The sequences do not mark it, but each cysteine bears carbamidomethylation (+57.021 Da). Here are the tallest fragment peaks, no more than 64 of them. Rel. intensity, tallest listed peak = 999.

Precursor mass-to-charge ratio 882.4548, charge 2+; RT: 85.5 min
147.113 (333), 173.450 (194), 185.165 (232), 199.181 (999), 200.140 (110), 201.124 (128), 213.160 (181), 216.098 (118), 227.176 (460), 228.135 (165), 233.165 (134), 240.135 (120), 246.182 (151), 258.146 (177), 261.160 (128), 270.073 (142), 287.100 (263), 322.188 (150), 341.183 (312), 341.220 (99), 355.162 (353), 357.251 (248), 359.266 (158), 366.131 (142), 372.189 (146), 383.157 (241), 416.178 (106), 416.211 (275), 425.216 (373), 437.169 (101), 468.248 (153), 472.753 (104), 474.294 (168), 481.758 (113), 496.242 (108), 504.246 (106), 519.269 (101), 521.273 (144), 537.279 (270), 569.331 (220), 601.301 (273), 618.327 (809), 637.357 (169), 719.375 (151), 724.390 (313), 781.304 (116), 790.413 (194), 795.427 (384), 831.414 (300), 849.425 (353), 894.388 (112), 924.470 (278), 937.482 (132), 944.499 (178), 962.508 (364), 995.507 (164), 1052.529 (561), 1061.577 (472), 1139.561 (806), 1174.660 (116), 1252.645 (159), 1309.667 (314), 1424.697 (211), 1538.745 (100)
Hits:
- IINNGLSGAEASYDLVK | 90%
Modified residues: none
Chemical formula: C77H126N20O27
Monoisotopic mass: 1762.9101 Da
Bonds covered: 15 of 16
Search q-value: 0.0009
Peak identities:
| m/z | ion |
|---|---|
| 199.181 | a2 |
| 1139.561 | y11 |
| 1052.529 | y10 |
| 227.176 | b2 |
| 795.427 | y7 |
| 147.113 | y1 |
| 1309.667 | y13 |
| 724.390 | y6 |
| 924.470 | y8 |
| 258.146 | int. GLS |
| 637.357 | y5 |
| 474.294 | y4 |
| 995.507 | y9 |
| 1252.645 | y12 |
| 359.266 | y3 |
| 246.182 | y2 |
| 372.189 | int. NGLS |
| 366.131 | int. SYD |
| 240.135 | int. GLS-H2O |
| 216.098 | int. SGA |
| 437.169 | int. ASYD |
| 341.220 | b3 |

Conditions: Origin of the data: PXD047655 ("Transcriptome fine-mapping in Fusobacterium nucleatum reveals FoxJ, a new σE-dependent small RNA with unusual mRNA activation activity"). Derived from Fusobacterium nucleatum subsp. nucleatum ATCC 23726. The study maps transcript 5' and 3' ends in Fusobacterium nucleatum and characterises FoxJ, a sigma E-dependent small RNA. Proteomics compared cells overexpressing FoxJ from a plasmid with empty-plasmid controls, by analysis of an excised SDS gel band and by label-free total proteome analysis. The sample: strain: ATCC 23726; material: cells; genome: NZ_CP028109.1. Protein digestion was performed with trypsin. Setup: Orbitrap Fusion, HCD.